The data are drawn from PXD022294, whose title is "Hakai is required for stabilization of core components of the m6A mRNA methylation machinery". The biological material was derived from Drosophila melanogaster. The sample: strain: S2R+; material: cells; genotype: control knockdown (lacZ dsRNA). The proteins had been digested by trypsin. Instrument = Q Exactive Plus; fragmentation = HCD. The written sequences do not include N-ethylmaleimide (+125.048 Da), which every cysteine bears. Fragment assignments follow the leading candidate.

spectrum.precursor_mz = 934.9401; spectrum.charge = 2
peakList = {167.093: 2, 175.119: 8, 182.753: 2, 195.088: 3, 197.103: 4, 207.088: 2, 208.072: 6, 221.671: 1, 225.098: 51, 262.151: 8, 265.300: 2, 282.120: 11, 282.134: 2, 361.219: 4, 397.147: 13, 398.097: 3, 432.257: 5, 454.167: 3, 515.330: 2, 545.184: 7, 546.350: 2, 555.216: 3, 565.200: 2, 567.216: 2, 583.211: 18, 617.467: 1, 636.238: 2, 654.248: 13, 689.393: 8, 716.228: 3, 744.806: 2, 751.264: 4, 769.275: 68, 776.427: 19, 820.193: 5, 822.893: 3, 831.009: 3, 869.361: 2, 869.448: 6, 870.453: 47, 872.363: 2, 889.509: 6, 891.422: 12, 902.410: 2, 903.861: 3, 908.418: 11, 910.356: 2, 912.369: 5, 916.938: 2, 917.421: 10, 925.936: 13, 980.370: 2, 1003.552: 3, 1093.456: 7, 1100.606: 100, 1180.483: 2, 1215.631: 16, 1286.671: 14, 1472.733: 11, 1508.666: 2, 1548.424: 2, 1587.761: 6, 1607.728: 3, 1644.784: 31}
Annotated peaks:
175.119	y1
262.151	y2
361.219	y3
432.257	y4
689.393	y7
776.427	y8
889.509	y9
1003.552	y10
1100.606	y11
1215.631	y12
1286.671	y13
1472.733	y15
1587.761	y16
1644.784	y17
822.893	y17^2
891.422	y18^2
225.098	b2
282.120	b3
397.147	b4
454.167	b5
583.211	b6
654.248	b7
769.275	b8
980.370	b10
1093.456	b11
1180.483	b12
1508.666	b16
1607.728	b17
207.088	b2-18
565.200	b6-18
636.238	b7-18
751.264	b8-18
197.103	a2
555.216	a6
925.936	parent-18^2
167.093	internal HG-28
195.088	internal HG
Suggested sequence: SHGDGEADPNISGSLAVSR (high, 99%)
Precursor error: -0.2 ppm
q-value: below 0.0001
Observed mass: 1867.866 Da
Residues whose order the peaks leave open: G13-L15